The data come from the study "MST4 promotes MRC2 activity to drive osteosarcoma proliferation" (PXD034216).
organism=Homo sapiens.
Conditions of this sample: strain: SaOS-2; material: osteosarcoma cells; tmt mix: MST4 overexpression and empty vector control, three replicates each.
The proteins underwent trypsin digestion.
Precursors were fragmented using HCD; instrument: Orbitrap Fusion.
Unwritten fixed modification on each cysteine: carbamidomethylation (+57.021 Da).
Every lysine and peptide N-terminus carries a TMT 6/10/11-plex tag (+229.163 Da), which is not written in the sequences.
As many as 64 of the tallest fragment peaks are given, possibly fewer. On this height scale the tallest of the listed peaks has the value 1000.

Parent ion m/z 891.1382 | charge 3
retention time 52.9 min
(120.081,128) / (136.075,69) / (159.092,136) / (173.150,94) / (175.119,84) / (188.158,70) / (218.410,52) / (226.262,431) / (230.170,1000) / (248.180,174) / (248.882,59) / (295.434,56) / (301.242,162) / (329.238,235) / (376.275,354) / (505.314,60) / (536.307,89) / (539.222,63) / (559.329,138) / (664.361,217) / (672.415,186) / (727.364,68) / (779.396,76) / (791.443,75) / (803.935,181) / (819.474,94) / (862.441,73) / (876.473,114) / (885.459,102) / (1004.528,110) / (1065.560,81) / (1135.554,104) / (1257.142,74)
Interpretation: VTELFMDNKNELDQCK
Probability correct: 0.99
Calculated mass: 2670.3966 Da; Error: -1.4 ppm; Cleavages seen: 10 of 15; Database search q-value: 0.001; Source protein: Kinesin-like protein KIF11 (KIF11, P52732); Position in protein: 436-451; Species: Homo sapiens
Labelled peaks:
mz,ion
120.081,immonium F
230.170,intact tag
301.242,a1+
329.238,b1+
376.275,y1+
536.307,y2+
559.329,b3+
664.361,y3+
672.415,b4+
779.396,y4+
803.935,y9++
819.474,b5+
885.459,precursor-NH3+++
1004.528,b13++
1065.560,b7+
1135.554,y7+